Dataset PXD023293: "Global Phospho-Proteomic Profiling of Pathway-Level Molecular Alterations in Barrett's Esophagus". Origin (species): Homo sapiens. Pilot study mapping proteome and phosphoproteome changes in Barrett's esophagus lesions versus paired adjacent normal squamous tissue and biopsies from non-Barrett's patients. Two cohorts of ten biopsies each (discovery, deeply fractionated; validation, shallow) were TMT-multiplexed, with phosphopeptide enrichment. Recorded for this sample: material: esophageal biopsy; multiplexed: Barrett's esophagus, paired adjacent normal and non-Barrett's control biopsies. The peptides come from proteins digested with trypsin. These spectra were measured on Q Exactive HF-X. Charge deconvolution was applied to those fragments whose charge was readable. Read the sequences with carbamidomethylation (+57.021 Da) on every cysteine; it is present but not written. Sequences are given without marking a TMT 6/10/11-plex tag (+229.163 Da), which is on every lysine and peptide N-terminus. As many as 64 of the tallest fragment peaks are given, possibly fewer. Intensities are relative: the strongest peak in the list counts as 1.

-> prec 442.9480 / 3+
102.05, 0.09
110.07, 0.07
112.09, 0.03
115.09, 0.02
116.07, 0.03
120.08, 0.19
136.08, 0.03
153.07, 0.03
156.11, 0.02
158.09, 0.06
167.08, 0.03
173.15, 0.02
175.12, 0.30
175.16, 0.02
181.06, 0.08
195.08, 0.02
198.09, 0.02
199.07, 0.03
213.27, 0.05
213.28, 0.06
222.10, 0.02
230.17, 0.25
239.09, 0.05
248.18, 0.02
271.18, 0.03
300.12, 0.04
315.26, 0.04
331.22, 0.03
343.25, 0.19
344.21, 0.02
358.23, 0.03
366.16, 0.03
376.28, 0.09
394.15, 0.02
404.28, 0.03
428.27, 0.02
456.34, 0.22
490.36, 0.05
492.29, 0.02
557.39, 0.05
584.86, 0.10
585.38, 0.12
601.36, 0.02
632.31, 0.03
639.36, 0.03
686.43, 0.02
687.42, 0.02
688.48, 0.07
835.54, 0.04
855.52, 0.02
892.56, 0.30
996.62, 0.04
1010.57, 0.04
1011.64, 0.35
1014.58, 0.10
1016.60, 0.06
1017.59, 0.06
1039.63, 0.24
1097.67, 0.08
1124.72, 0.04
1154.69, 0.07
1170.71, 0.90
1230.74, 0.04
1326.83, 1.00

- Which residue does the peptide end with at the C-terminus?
  Residue: arginine (R).

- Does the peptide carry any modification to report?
  No, none to report.

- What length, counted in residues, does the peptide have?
  It contains 7 residues.

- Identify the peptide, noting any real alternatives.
  1) TKFGFLR [0.99]

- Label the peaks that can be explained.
  112.09 -> Imm-R-NH3; 120.08 -> Imm-F; 158.09 -> y1-NH3; 175.12 -> y1; 230.17 -> tag ion; 271.18 -> y2-NH3; 331.22 -> b1; 492.29 -> y4; 639.36 -> y5; 688.48 -> b2; 835.54 -> b3; 892.56 -> b4; 996.62 -> y6; 1011.64 -> a5; 1039.63 -> b5; 1326.83 -> precursor

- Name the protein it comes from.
  Dolichyl-diphosphooligosaccharide--protein glycosyltransferase subunit STT3A (STT3A, P46977), residues 2 to 8.

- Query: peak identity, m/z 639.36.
  At m/z 639.36 the ion is y5, which denotes the last 5 residues (FGFLR), charge 1+.

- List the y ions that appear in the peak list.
  y1, y4, y5 and y6.